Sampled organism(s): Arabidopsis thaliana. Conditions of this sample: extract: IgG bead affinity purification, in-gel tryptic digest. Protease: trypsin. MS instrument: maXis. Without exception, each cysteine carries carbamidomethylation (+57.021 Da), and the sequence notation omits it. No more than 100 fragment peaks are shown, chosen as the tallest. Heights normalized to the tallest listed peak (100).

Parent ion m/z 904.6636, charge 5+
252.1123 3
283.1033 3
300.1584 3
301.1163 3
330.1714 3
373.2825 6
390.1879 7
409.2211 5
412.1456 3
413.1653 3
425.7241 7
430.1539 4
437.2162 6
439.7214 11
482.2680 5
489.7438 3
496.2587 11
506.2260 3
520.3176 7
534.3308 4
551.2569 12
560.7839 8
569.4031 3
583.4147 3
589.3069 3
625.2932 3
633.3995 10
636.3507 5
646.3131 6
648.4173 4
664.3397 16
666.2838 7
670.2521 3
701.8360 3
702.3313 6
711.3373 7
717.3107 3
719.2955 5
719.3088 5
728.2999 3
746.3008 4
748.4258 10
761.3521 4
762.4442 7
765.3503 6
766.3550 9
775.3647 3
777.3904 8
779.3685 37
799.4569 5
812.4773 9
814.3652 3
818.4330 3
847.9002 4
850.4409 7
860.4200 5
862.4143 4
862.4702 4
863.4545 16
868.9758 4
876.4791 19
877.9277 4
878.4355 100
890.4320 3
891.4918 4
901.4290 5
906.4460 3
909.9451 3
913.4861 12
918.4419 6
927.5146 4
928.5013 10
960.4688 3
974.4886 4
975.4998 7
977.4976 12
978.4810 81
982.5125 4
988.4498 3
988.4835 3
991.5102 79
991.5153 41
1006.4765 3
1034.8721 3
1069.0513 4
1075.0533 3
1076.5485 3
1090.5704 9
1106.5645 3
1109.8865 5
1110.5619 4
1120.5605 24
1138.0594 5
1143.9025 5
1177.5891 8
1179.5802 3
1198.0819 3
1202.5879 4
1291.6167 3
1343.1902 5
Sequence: no peptide assigned
Neutral mass: 4518.282 Da